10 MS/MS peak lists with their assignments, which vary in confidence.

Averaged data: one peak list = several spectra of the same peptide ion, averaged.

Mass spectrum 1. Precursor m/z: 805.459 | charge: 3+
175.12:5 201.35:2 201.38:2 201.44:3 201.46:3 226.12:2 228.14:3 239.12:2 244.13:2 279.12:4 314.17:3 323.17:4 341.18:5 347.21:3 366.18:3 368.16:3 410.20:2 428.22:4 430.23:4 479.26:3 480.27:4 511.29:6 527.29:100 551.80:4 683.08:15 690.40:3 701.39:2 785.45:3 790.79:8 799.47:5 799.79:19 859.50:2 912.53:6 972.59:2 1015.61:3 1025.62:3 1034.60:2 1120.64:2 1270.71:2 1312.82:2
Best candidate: THEPRPLRDGLAVLAALKETAR - very likely, 90%
Theoretical neutral mass: 2413.3554 Da
Matched intensity: 28%
Fragment ions:
175.12 5 y1
201.35 2 none
201.38 2 none
201.44 3 none
201.46 3 none
226.12 2 none
228.14 3 none
239.12 2 b2
244.13 2 none
279.12 4 none
314.17 3 none
323.17 4 none
341.18 5 none
347.21 3 y3
366.18 3 none
368.16 3 b3
410.20 2 none
428.22 4 none
430.23 4 int(KETA)
479.26 3 none
480.27 4 none
511.29 6 none
527.29 100 none
551.80 4 b9^2
683.08 15 y19^3
690.40 3 none
701.39 2 none
785.45 3 none
790.79 8 none
799.47 5 precursor-H2O^3
799.79 19 precursor-NH3^3
859.50 2 y8
912.53 6 none
972.59 2 y9
1015.61 3 y19-NH3^2
1025.62 3 none
1034.60 2 b19^2
1120.64 2 b21^2
1270.71 2 none
1312.82 2 y13

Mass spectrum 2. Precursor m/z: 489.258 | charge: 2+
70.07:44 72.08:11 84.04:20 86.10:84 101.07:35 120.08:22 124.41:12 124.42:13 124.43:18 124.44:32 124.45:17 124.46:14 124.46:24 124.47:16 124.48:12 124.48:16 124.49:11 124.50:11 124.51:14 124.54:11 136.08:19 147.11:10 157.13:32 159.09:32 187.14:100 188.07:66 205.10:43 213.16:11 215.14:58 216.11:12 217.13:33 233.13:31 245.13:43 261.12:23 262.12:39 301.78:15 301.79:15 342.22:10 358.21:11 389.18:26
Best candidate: TILPYQGW - very likely, 90%
Theoretical neutral mass: 976.5018 Da
Matched intensity: 47%
Protein: Glucans biosynthesis glucosyltransferase H (mdoH, P62517)
Protein's organism: Escherichia coli
Fragment ions:
70.07 44 imm(P)
72.08 11 none
84.04 20 imm(Q-NH3)
86.10 84 imm(L/I)
101.07 35 imm(Q)
120.08 22 none
124.41 12 none
124.42 13 none
124.43 18 none
124.44 32 none
124.45 17 none
124.46 14 none
124.46 24 none
124.47 16 none
124.48 12 none
124.48 16 none
124.49 11 none
124.50 11 none
124.51 14 none
124.54 11 none
136.08 19 imm(Y)
147.11 10 none
157.13 32 none
159.09 32 imm(W)
187.14 100 a2
188.07 66 none
205.10 43 y1
213.16 11 none
215.14 58 b2
216.11 12 none
217.13 33 none
233.13 31 none
245.13 43 none
261.12 23 none
262.12 39 y2
301.78 15 none
301.79 15 none
342.22 10 none
358.21 11 none
389.18 26 int(PYQ)

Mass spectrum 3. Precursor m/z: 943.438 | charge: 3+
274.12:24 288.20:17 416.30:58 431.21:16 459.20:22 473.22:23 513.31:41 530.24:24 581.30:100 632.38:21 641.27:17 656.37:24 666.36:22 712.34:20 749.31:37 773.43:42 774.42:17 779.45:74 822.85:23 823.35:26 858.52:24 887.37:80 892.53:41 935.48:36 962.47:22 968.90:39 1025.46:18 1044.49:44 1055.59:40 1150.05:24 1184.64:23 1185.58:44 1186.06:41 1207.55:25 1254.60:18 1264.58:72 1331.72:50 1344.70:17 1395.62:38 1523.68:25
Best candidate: SSFHAYGREMDSEFEYLFTDLRK - very likely, 90%
Theoretical neutral mass: 2827.2912 Da
Matched intensity: 51%
Protein: PFL-like enzyme TdcE (tdcE, P42632)
Protein's organism: Escherichia coli
Fragment ions:
274.12 24 none
288.20 17 none
416.30 58 y3
431.21 16 a4
459.20 22 b4
473.22 23 none
513.31 41 none
530.24 24 b5
581.30 100 none
632.38 21 y5
641.27 17 b11^2
656.37 24 none
666.36 22 y10^2
712.34 20 none
749.31 37 b13^2
773.43 42 none
774.42 17 none
779.45 74 y6
822.85 23 b14^2
823.35 26 b14^2 isotope
858.52 24 none
887.37 80 b15^2
892.53 41 y7
935.48 36 none
962.47 22 none
968.90 39 b16^2
1025.46 18 b17^2
1044.49 44 none
1055.59 40 y8
1150.05 24 y18^2
1184.64 23 y9
1185.58 44 y19^2
1186.06 41 none
1207.55 25 none
1254.60 18 none
1264.58 72 none
1331.72 50 y10
1344.70 17 none
1395.62 38 none
1523.68 25 none

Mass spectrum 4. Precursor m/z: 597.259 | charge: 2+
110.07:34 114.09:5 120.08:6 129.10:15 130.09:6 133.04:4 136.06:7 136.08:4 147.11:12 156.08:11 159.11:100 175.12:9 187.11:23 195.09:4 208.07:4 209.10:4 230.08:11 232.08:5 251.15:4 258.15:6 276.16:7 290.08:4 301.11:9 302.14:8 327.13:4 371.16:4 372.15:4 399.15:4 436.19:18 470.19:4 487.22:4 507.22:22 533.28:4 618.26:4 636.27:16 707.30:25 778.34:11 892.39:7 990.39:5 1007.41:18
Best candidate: SVDNAAEAC[+57.0215]EK - near certain, 99%
Theoretical neutral mass: 1192.5030 Da
Matched intensity: 77%
Protein: Lactoylglutathione lyase (gloA, P0AC81)
Protein's organism: Escherichia coli
Fragment ions:
110.07 34 none
114.09 5 none
120.08 6 none
129.10 15 y1-H2O
130.09 6 y1-NH3
133.04 4 imm(C(cam))
136.06 7 none
136.08 4 none
147.11 12 y1
156.08 11 none
159.11 100 a2
175.12 9 none
187.11 23 b2
195.09 4 none
208.07 4 none
209.10 4 none
230.08 11 int(DN)
232.08 5 int(AC[+57.0215])
251.15 4 none
258.15 6 y2-H2O
276.16 7 y2
290.08 4 int(C[+57.0215]E)
301.11 9 int(DNA)
302.14 8 b3
327.13 4 none
371.16 4 none
372.15 4 int(DNAA)
399.15 4 b4-NH3
436.19 18 y3
470.19 4 b5-NH3
487.22 4 b5
507.22 22 y4
533.28 4 none
618.26 4 y5-H2O
636.27 16 y5
707.30 25 y6
778.34 11 y7
892.39 7 y8
990.39 5 y9-NH3
1007.41 18 y9

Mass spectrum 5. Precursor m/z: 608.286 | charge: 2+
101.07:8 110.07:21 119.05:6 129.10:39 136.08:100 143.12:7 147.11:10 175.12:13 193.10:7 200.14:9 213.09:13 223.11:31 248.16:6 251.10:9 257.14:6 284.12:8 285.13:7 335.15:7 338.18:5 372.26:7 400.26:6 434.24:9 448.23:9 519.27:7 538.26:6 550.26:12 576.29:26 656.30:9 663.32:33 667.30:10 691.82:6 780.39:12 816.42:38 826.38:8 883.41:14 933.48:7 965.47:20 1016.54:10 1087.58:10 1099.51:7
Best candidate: SYGQLEAEYR - near certain, 99%
Theoretical neutral mass: 1214.5568 Da
Matched intensity: 37%
Protein: Bacteriophage adsorption protein A (nfrA, P31600)
Protein's organism: Escherichia coli
Fragment ions:
101.07 8 imm(Q)
110.07 21 none
119.05 6 none
129.10 39 none
136.08 100 imm(Y)
143.12 7 none
147.11 10 none
175.12 13 y1
193.10 7 none
200.14 9 none
213.09 13 none
223.11 31 a2
248.16 6 none
251.10 9 b2
257.14 6 none
284.12 8 none
285.13 7 none
335.15 7 none
338.18 5 y2
372.26 7 none
400.26 6 none
434.24 9 none
448.23 9 none
519.27 7 none
538.26 6 y4
550.26 12 none
576.29 26 none
656.30 9 none
663.32 33 none
667.30 10 y5
691.82 6 none
780.39 12 y6
816.42 38 none
826.38 8 none
883.41 14 none
933.48 7 none
965.47 20 y8
1016.54 10 none
1087.58 10 none
1099.51 7 none

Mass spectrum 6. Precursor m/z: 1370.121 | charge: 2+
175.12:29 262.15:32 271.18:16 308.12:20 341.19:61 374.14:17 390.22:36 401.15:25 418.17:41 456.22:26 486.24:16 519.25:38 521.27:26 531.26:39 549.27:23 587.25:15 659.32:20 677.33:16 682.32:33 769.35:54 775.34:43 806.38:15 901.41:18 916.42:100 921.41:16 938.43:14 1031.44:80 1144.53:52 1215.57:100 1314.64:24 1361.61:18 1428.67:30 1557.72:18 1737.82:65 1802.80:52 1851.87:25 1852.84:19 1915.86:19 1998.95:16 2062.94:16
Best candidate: SYGAGLQFNPM[+15.9949]ENVALDFSYEQSR - near certain, 99%
Theoretical neutral mass: 2738.2282 Da
Matched intensity: 77%
Protein: Outer membrane protein X (ompX, P0A917)
Protein's organism: Escherichia coli
Fragment ions:
175.12 29 y1
262.15 32 y2
271.18 16 none
308.12 20 b3
341.19 61 none
374.14 17 int(PM[+15.9949]E)
390.22 36 none
401.15 25 none
418.17 41 b5-H2O
456.22 26 none
486.24 16 none
519.25 38 y4
521.27 26 a6
531.26 39 b6-H2O
549.27 23 b6
587.25 15 int(PM[+15.9949]ENV)
659.32 20 b7-H2O
677.33 16 b7
682.32 33 y5
769.35 54 y6
775.34 43 none
806.38 15 b8-H2O
901.41 18 y15^2
916.42 100 y7
921.41 16 b9-NH3
938.43 14 b9
1031.44 80 y8
1144.53 52 y9
1215.57 100 y10
1314.64 24 y11
1361.61 18 precursor-NH3^2
1428.67 30 y12
1557.72 18 y13
1737.82 65 y15-CH4SO
1802.80 52 none
1851.87 25 y16-CH4SO
1852.84 19 y16-CH4SO isotope
1915.86 19 y16
1998.95 16 none
2062.94 16 none

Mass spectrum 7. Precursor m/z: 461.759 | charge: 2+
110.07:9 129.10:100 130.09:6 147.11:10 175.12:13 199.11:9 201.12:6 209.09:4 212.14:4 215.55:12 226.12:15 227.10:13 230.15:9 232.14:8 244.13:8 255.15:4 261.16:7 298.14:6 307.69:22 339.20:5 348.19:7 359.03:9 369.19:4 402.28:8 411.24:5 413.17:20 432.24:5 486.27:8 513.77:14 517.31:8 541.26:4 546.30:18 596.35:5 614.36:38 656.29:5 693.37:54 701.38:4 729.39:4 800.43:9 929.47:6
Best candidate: TKFTNVGR - near certain, 99%
Theoretical neutral mass: 921.5032 Da
Matched intensity: 22%
Protein: Probable HTH-type transcriptional regulator YhaJ (yhaJ, P67660)
Protein's organism: Escherichia coli
Fragment ions:
110.07 9 none
129.10 100 none
130.09 6 none
147.11 10 none
175.12 13 y1
199.11 9 none
201.12 6 none
209.09 4 none
212.14 4 b2-H2O
215.55 12 none
226.12 15 none
227.10 13 none
230.15 9 b2
232.14 8 y2
244.13 8 none
255.15 4 none
261.16 7 none
298.14 6 none
307.69 22 none
339.20 5 none
348.19 7 none
359.03 9 none
369.19 4 none
402.28 8 none
411.24 5 y7^2
413.17 20 none
432.24 5 none
486.27 8 none
513.77 14 none
517.31 8 none
541.26 4 none
546.30 18 y5
596.35 5 none
614.36 38 none
656.29 5 none
693.37 54 y6
701.38 4 none
729.39 4 none
800.43 9 none
929.47 6 none

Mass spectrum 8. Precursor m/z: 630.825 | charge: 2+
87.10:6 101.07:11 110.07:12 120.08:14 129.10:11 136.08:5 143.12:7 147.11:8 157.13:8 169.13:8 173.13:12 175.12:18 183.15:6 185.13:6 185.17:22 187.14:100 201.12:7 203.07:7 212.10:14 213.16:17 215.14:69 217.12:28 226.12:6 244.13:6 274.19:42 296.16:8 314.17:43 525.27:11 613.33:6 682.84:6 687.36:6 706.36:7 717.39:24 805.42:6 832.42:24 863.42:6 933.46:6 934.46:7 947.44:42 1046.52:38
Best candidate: TLVDDGGTLDVR - near certain, 99%
Theoretical neutral mass: 1259.6357 Da
Matched intensity: 58%
Fragment ions:
87.10 6 none
101.07 11 none
110.07 12 none
120.08 14 none
129.10 11 none
136.08 5 none
143.12 7 none
147.11 8 none
157.13 8 none
169.13 8 none
173.13 12 none
175.12 18 y1
183.15 6 none
185.13 6 none
185.17 22 int(LV-CO)
187.14 100 a2
201.12 7 none
203.07 7 none
212.10 14 none
213.16 17 int(LV)
215.14 69 b2
217.12 28 none
226.12 6 none
244.13 6 none
274.19 42 y2
296.16 8 none
314.17 43 none
525.27 11 none
613.33 6 none
682.84 6 none
687.36 6 none
706.36 7 none
717.39 24 y7
805.42 6 none
832.42 24 y8
863.42 6 none
933.46 6 none
934.46 7 none
947.44 42 y9
1046.52 38 y10

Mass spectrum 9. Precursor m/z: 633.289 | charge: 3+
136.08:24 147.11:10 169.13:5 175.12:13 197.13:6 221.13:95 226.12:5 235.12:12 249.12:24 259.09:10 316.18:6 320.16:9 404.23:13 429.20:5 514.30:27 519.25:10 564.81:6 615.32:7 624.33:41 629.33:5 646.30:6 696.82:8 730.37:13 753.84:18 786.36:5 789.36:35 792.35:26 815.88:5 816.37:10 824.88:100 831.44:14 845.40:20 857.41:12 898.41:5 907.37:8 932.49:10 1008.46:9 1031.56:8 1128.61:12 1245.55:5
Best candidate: TFAAN[+0.9840]TIRDN[+0.9840]GTDDQTR - near certain, 99%
Theoretical neutral mass: 1896.8450 Da
Matched intensity: 34%
Protein: tRNA N6-adenosine threonylcarbamoyltransferase (tsaD, P05852)
Protein's organism: Escherichia coli
Fragment ions:
136.08 24 none
147.11 10 none
169.13 5 none
175.12 13 y1
197.13 6 none
221.13 95 a2
226.12 5 none
235.12 12 none
249.12 24 b2
259.09 10 none
316.18 6 none
320.16 9 b3
404.23 13 y3
429.20 5 none
514.30 27 none
519.25 10 y4
564.81 6 none
615.32 7 none
624.33 41 none
629.33 5 none
646.30 6 y11^2
696.82 8 y12^2
730.37 13 none
753.84 18 none
786.36 5 none
789.36 35 none
792.35 26 y7
815.88 5 none
816.37 10 y15-H2O^2
824.88 100 none
831.44 14 none
845.40 20 none
857.41 12 none
898.41 5 none
907.37 8 y8
932.49 10 none
1008.46 9 none
1031.56 8 none
1128.61 12 none
1245.55 5 none

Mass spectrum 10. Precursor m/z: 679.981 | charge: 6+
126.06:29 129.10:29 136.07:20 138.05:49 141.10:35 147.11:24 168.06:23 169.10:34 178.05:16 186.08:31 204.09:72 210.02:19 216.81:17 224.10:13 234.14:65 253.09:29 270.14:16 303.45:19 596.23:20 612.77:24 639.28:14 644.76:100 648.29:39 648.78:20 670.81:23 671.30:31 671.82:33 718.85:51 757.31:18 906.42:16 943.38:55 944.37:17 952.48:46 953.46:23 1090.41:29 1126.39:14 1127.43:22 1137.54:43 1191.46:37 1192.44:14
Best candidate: SRAGMTIN[+0.9840]PTN[+0.9840]WLMLFGSYAQAFRAPTM[+15.9949]GEMYNDSK - toss-up, 45%; or another sequence or form - toss-up, 55%
Fragment ions:
126.06 29 none
129.10 29 y1-H2O
136.07 20 imm(Y)
138.05 49 none
141.10 35 none
147.11 24 y1
168.06 23 none
169.10 34 none
178.05 16 none
186.08 31 none
204.09 72 none
210.02 19 none
216.81 17 none
224.10 13 none
234.14 65 y2
253.09 29 none
270.14 16 int(APT)
303.45 19 none
596.23 20 y10^2
612.77 24 y11-CH4SO^2
639.28 14 none
644.76 100 y11^2
648.29 39 none
648.78 20 none
670.81 23 none
671.30 31 none
671.82 33 none
718.85 51 none
757.31 18 y6
906.42 16 none
943.38 55 y8
944.37 17 y8 isotope
952.48 46 none
953.46 23 none
1090.41 29 y9
1126.39 14 none
1127.43 22 none
1137.54 43 none
1191.46 37 y10
1192.44 14 none

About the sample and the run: Organism(s): Escherichia coli. MS2 fragmentation method: HCD.